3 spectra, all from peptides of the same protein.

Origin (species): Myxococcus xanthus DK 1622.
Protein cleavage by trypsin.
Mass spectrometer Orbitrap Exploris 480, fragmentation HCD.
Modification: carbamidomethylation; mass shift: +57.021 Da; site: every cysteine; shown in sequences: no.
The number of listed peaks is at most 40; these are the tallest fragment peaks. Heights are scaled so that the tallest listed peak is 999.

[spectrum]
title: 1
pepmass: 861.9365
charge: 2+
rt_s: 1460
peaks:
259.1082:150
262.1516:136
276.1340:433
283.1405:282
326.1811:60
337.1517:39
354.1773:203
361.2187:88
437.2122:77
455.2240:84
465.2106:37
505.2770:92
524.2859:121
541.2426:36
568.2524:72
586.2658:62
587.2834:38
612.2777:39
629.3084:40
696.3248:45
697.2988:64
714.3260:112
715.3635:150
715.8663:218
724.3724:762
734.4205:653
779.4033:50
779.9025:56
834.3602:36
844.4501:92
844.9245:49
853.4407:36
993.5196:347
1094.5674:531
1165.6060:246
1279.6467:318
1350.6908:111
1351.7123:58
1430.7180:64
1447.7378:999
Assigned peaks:
262.1516  y2 +SR
361.2187  y3 +V
524.2859  y4 +Y
734.4205  y6 +PI
993.5196  y8 +MQ
1094.5674  y9 +T
1165.6060  y10 +A
1279.6467  y11 +N
1350.6908  y12 +A
1447.7378  y13 +P
724.3724  y13²⁺
276.1340  b2 +FQ
629.3084  b6
1430.7180  y13-NH3
715.3635  y13-H2O²⁺
715.8663  y13-NH3²⁺
779.4033  y14-H2O²⁺
259.1082  b2-NH3
541.2426  b5-NH3
612.2777  b6-NH3
283.1405  int(PAN)
354.1773  int(PANA)
455.2240  int(PANAT)
586.2658  int(PANATM)
779.9025  y14-H2O²⁺ 13C
Possible peptides:
- FQPANATMQPIYVSR	very strong, 99%

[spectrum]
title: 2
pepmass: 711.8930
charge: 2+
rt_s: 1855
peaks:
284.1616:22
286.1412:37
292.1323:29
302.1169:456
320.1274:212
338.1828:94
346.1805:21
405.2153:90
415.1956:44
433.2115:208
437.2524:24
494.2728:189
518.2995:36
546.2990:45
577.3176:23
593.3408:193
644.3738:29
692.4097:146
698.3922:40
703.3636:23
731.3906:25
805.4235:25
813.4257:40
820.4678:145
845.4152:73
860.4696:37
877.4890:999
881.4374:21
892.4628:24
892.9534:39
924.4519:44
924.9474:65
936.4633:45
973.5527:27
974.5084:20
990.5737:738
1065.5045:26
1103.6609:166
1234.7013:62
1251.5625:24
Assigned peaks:
338.1828  y2 +YR
437.2524  y3 +V
494.2728  y4 +G
593.3408  y5 +V
692.4097  y6 +V
820.4678  y7 +Q
877.4890  y8 +G
990.5737  y9 +L
1103.6609  y10 +I
1234.7013  y11 +M
320.1274  b3 +STM
433.2115  b4 +I
546.2990  b5 +L
860.4696  y8-NH3
973.5527  y9-NH3
302.1169  b3-H2O
813.4257  b8-NH3
292.1323  a3
405.2153  a4
518.2995  a5
346.1805  int(TMI)
Possible peptides:
- STMILGQVVGVYR	very strong, 99%
Likely also present: VADAEMDLSAIMR (2+, m/z 711.34): b3 286.1412, y5 577.3176, y7 805.4235, y8 936.4633, y9 1065.5045

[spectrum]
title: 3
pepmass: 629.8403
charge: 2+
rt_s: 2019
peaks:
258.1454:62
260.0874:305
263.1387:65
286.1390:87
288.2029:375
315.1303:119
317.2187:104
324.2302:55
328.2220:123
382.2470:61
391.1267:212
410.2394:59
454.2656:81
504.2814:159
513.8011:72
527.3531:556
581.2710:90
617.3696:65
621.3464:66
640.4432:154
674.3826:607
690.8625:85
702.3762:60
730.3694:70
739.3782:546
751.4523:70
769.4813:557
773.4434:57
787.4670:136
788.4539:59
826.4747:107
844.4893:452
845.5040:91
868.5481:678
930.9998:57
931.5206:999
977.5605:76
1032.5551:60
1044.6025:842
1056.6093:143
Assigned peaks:
317.2187  y3 +LGK
527.3531  y5 +PL
640.4432  y6 +I
769.4813  y7 +E
868.5481  y8 +V
1056.6093  y10 +GM
260.0874  b3 +DSG
391.1267  b4 +M
324.2302  int(IPL)
Possible peptides:
- DSGMVEIPLLGK	very strong, 99%
Likely also present: TLLSGLGITDLR (2+, m/z 629.87): y2 288.2029, b3 328.2220, y6 674.3826, y7 787.4670, y8 844.4893, y9 931.5206, y10 1044.6025

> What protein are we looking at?
LexA repressor (lexA, Q1D406).

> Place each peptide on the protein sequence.
DSGMVEIPLLGK (83-94), FQPANATMQPIYVSR (183-197), STMILGQVVGVYR (202-214).

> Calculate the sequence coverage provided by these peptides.
They cover 40 of 222 residues (18%).